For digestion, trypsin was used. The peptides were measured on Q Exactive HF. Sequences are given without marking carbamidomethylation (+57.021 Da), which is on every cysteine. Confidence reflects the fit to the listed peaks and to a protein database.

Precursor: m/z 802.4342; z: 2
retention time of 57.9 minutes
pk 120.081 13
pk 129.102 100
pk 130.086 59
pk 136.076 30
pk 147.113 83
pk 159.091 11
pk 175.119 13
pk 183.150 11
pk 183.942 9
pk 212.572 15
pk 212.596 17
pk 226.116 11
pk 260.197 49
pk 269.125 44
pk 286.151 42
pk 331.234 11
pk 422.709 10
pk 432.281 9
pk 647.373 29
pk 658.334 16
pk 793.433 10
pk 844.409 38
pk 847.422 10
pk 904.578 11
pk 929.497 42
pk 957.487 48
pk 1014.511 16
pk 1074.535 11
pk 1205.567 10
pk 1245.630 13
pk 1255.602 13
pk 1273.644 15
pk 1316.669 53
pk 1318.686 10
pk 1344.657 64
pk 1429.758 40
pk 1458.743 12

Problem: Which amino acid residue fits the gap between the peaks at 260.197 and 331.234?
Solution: Observed difference: 71.037. Matching residue: alanine (A). Residue mass: 71.037.

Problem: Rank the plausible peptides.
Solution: ERPQFWIGTGTALK [99%]

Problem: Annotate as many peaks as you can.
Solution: y1 147.113 | y2 260.197 | y3 331.234 | y4 432.281 | y7 647.373 | b2 286.151 | b5 658.334 | b6 844.409 | b7 957.487 | b8 1014.511 | b11 1273.644 | b12 1344.657 | y1-H2O 129.102 | y1-NH3 130.086 | b2-NH3 269.125 | a7 929.497 | a11 1245.630 | a12 1316.669 | parent-H2O^2+ 793.433 | int. PQ 226.116 | F immonium 120.081 | W immonium 159.091

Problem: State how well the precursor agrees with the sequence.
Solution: Computed m/z 802.4332, giving +1.3 ppm error.

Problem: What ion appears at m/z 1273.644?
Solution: Ion: b11. m/z: 1273.644. Corresponds to the first 11 residues (ERPQFWIGTGT), charge 1+.